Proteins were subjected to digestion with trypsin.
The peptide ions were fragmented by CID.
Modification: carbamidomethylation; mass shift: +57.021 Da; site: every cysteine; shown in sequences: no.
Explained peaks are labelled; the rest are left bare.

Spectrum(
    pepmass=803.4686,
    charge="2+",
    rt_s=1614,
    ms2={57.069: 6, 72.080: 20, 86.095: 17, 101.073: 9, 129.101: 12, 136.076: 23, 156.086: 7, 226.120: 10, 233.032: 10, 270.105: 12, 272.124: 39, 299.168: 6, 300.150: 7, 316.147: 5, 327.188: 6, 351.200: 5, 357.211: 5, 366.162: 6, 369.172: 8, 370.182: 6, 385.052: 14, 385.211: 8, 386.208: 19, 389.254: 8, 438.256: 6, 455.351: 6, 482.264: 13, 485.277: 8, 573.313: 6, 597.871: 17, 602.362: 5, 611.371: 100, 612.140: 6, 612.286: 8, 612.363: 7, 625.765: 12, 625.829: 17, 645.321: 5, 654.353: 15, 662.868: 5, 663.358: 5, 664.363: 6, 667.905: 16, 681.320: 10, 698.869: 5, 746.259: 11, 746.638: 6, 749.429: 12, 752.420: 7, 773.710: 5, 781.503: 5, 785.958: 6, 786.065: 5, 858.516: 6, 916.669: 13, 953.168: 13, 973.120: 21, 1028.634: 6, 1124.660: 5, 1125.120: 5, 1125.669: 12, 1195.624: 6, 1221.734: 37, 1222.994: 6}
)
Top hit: no confident match